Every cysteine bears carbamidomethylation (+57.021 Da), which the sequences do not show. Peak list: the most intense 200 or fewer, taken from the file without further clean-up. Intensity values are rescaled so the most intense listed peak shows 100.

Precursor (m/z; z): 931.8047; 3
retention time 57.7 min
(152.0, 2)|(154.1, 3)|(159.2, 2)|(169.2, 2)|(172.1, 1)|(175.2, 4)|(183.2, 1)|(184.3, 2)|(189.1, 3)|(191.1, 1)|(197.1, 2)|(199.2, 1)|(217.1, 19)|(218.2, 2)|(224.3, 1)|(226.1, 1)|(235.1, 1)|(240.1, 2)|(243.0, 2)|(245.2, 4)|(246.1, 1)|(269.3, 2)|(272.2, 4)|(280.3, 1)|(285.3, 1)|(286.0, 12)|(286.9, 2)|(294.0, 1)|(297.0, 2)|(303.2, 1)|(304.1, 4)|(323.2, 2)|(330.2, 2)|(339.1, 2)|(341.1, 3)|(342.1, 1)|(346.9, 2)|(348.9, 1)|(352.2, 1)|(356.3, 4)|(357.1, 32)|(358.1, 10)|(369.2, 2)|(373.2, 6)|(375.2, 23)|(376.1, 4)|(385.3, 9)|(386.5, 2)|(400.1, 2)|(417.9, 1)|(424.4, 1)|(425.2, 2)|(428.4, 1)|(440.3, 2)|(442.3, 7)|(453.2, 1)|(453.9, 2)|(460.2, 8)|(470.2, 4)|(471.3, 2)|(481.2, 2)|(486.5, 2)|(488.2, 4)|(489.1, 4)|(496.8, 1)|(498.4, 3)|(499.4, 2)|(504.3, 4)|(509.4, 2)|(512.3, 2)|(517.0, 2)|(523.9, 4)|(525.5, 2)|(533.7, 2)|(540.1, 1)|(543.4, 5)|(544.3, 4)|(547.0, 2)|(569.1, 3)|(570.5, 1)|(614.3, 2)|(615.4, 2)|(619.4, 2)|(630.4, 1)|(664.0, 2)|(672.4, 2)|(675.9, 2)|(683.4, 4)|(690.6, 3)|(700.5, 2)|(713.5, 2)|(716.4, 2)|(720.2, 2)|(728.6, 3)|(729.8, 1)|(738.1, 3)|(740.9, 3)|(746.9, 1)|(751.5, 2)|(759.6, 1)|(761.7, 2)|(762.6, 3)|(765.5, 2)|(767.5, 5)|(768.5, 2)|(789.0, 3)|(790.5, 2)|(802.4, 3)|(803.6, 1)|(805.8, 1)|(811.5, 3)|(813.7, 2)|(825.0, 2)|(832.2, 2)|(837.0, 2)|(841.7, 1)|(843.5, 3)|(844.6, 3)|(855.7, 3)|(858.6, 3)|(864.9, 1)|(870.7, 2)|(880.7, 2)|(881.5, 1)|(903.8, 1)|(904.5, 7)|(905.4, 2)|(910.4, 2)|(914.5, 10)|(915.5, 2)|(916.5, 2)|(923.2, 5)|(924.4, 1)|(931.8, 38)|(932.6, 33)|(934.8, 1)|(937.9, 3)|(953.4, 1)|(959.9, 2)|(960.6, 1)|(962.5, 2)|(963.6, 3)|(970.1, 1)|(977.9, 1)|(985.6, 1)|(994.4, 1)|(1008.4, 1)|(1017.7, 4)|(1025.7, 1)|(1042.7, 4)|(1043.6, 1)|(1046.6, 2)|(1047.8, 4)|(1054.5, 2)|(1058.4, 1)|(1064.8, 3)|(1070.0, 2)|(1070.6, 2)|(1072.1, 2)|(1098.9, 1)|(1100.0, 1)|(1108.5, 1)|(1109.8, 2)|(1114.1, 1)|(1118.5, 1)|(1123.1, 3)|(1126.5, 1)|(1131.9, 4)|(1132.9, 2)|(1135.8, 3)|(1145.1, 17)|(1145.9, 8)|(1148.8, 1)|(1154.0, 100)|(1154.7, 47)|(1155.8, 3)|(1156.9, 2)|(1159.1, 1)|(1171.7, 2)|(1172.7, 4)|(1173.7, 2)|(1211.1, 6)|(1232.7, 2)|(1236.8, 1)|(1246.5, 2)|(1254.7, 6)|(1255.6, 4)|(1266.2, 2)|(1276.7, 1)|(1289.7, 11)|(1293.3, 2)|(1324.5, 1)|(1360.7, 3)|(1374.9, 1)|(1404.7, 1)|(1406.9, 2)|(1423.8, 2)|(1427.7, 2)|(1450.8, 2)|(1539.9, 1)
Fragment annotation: 1154.0 -> y22 2+; 357.1 -> b4-H2O; 375.2 -> b4; 217.1 -> b2; 1145.1 -> y22-NH3 2+ or y22-H2O 2+; 286.0 -> b3-H2O; 914.5 -> y9; 358.1 -> b4-H2O M+1; 385.3 -> y3; 1254.7 -> b12; 543.4 -> y5; 376.1 -> b4 M+1; 488.2 -> b5; 304.1 -> b3; 175.2 -> y1; 1042.7 -> y10; 470.2 -> b5-H2O; 1255.6 -> b12 M+1; 843.5 -> y8; 189.1 -> a2; 614.3 -> y6; 915.5 -> y9 M+1; 1171.7 -> y11; 672.4 -> y13 2+; 1450.8 -> b14; 1043.6 -> y10 M+1
Leading candidate: SESAIPAAERIEPVTAEQADNAGTPLR
Match confidence: 99%
Not ruled out: nothing close
PTMs: none | Backbone bonds with an ion: 14 of 26 | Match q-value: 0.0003 | Order not shown by the fragments: S1-E2, P6-E12, P13-V14, T15-A16, D20-N21, G23-T24, P25-L26

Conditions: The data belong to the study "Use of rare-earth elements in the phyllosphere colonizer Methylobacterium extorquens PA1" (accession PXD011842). Taxonomy: Methylorubrum extorquens PA1. Sample details: strain: PA1; material: bacterial cells. Digestion enzyme: trypsin. The fragmentation method was HCD, and the measurements were made on Orbitrap Fusion. MS2 resolution: low (0.5 m/z tolerance).